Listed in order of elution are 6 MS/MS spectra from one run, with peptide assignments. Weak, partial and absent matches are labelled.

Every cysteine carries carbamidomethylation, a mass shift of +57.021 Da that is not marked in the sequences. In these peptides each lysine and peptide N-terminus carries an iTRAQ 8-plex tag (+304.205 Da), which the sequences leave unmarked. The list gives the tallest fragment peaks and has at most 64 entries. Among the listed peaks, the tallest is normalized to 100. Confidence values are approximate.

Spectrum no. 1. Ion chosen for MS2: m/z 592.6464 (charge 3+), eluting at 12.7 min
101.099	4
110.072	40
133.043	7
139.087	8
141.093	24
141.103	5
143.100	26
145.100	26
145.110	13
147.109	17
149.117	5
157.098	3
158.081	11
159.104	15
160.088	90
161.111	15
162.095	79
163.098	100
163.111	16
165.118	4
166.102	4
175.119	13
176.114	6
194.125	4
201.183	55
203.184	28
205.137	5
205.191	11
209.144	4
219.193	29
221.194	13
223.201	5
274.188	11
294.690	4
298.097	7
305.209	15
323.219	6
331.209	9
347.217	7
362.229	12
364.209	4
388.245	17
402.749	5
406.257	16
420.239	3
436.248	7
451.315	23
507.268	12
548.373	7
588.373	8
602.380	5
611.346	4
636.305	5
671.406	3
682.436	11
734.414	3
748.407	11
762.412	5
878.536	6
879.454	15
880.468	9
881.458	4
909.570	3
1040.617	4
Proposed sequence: TPVCHQCHK at M+1
Reliability: likely, 80%
Lower-ranked matches: something unlisted, long shot, 20%
Fragment ions:
imm. H 110.072
y1+ 451.315
b1+ 406.257
intact tag 305.209
y5++ 507.268
y3+ 748.407
y2+ 588.373
imm. C(cam) 133.043
b4+ 762.412
b3+ 602.380
y2++ 294.690
b5-H2O+ 881.458
a4+ 734.414

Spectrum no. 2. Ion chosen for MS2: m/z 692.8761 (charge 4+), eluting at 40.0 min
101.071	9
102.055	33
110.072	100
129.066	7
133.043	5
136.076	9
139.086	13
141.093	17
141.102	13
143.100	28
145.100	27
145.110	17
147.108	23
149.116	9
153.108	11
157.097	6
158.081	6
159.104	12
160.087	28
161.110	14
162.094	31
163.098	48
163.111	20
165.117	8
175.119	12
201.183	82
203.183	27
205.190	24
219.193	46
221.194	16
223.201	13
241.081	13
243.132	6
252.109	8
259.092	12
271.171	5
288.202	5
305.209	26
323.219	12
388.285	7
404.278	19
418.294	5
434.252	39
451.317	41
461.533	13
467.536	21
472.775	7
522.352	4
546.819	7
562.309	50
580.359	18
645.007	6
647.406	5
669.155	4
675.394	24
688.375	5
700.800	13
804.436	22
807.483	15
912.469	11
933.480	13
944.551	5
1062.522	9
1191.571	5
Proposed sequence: EQLEEEEEAKHNLEK at M+1
Reliability: near certain, 99%
Elemental formula: C98[13C]21H195N30[15N]3O41
Theoretical neutral mass: 2766.4804 Da
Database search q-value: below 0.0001
Residues the ladder does not order: E8-K10, N12-L13
Fragment ions:
imm. H 110.072
b2+ 562.309
y1+ 451.317
b1+ 434.252
imm. E 102.055
intact tag 305.209
b3+ 675.394
b4+ 804.436
y2+ 580.359
y4+ 807.483
b5+ 933.480
b10++ 912.469
b6+ 1062.522
imm. Q 101.071
y5++ 472.775
b7+ 1191.571
y5+ 944.551
precursor-NH3++++ 688.375
a3+ 647.406

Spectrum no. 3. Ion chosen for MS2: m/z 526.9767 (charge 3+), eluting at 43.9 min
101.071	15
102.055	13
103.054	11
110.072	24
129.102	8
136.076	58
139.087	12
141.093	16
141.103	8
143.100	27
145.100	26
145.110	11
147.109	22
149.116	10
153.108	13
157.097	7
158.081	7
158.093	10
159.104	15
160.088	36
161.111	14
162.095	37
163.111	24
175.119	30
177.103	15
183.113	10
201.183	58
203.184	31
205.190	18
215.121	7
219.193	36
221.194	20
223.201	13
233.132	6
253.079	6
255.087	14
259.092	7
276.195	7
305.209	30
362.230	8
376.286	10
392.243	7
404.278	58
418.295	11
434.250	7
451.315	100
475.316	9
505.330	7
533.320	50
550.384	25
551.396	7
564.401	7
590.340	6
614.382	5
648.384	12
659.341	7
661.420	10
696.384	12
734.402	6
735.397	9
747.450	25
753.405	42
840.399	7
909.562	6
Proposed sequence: VEYGFQVK at M+1
Reliability: near certain, 99%
Elemental formula: C60[13C]14H116N16[15N]2O19
Theoretical neutral mass: 1576.9075 Da
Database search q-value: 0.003
Residues the ladder does not order: F5-Q6
Fragment ions:
y1+ 451.315
imm. Y 136.076
b1+ 404.278
b2+ 533.320
b4+ 753.405
intact tag 305.209
y2+ 550.384
imm. Q 101.071
imm. E 102.055
b3+ 696.384
y3-NH3+ 661.420
a1+ 376.286
b4-H2O+ 735.397
a2+ 505.330

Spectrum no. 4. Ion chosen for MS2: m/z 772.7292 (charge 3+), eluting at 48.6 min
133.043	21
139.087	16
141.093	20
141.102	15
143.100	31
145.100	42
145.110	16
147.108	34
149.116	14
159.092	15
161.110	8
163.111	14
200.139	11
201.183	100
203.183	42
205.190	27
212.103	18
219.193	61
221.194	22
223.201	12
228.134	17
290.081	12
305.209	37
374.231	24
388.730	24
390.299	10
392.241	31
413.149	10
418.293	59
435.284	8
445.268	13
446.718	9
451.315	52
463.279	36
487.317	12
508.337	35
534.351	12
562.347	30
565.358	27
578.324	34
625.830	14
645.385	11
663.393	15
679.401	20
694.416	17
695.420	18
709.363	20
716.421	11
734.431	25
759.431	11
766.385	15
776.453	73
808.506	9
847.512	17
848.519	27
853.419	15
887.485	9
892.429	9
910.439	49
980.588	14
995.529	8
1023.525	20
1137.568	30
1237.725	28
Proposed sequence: LCMGSGLNLCEPNNK at M+1
Reliability: near certain, 99%
Elemental formula: C82[13C]14H163N27[15N]2O30S3
Theoretical neutral mass: 2314.1693 Da
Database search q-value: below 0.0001
Residues the ladder does not order: L9-E11
Fragment ions:
y4+ 776.453
b1+ 418.293
y1+ 451.315
b6+ 910.439
intact tag 305.209
b2+ 578.324
b8+ 1137.568
y2+ 565.358
y4++ 388.730
imm. C(cam) 133.043
b7+ 1023.525
y3+ 679.401
b3+ 709.363
b4+ 766.385
b5+ 853.419
y4-NH3+ 759.431
a1+ 390.299
b6-H2O+ 892.429
y5-H2O+ 887.485
a7+ 995.529

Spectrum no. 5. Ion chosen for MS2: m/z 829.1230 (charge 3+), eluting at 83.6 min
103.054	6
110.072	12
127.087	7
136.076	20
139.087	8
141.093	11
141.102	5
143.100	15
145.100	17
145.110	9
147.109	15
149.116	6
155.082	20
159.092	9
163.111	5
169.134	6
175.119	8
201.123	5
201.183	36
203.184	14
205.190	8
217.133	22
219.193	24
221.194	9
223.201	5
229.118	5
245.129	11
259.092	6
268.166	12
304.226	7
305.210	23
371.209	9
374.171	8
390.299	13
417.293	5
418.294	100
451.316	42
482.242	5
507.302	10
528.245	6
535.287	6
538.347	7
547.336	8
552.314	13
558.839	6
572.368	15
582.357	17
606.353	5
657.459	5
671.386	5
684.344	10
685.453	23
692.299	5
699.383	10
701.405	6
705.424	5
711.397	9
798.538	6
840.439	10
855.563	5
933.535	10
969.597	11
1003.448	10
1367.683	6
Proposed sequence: LPGLLGNFPGPFEEEMK at M+2
Reliability: near certain, 99%
Elemental formula: C101[13C]14H179N25[15N]2O31S
Theoretical neutral mass: 2482.3391 Da
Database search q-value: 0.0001
Residues the ladder does not order: P2-G3, P9-E13
Fragment ions:
b1+ 418.294
y1+ 451.316
intact tag 305.210
b4+ 685.453
y2+ 582.357
b3+ 572.368
PGLLGN internal 552.314
a1+ 390.299
PGL internal 268.166
b7+ 969.597
y4+ 840.439
y9++ 684.344
y3+ 711.397
PFE internal 374.171
y9+ 1367.683
PGPFE internal 528.245
b5+ 798.538
b6+ 855.563
a4+ 657.459

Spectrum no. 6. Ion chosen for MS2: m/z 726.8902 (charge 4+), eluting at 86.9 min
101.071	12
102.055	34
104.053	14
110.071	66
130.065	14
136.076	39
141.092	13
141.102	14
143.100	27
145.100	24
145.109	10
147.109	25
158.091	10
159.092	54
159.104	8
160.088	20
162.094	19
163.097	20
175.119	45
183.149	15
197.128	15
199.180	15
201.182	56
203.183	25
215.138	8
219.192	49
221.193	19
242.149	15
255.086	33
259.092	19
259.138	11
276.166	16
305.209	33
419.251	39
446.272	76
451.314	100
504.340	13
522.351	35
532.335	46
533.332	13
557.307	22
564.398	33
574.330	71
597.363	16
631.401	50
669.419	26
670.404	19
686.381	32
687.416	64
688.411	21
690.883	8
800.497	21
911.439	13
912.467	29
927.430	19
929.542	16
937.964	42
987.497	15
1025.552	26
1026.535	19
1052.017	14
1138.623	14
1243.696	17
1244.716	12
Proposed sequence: NLVWNAGALHYSDEVEIIQGLTR at M+2
Reliability: near certain, 99%
Elemental formula: C123[13C]7H204N35[15N]O39
Theoretical neutral mass: 2901.5292 Da
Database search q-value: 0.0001
Residues the ladder does not order: W4-L9, Y11-E14, G20-L21
Fragment ions:
y4+ 446.272
y5+ 574.330
imm. H 110.071
y6+ 687.416
imm. W 159.092
b3+ 631.401
b2+ 532.335
y1+ 175.119
b14++ 937.964
b1+ 419.251
imm. Y 136.076
imm. E 102.055
intact tag 305.209
y5-NH3+ 557.307
y7+ 800.497
b9+ 1243.696
y8+ 929.542
y2+ 276.166
b15++ 987.497
LT-H2O internal 197.128
IQ internal 242.149
b16++ 1052.017
a2+ 504.340
imm. Q 101.071
y2-NH3+ 259.138
y1-NH3+ 158.091
LT internal 215.138
b10++ 690.883

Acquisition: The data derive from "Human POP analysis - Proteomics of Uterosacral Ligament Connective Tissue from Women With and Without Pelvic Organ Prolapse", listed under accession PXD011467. The sample originates from Homo sapiens. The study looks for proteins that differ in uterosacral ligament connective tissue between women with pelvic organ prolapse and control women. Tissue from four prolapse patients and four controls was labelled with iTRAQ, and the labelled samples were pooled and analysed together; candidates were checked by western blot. Cleaved with trypsin. Acquisition instrument: Q Exactive.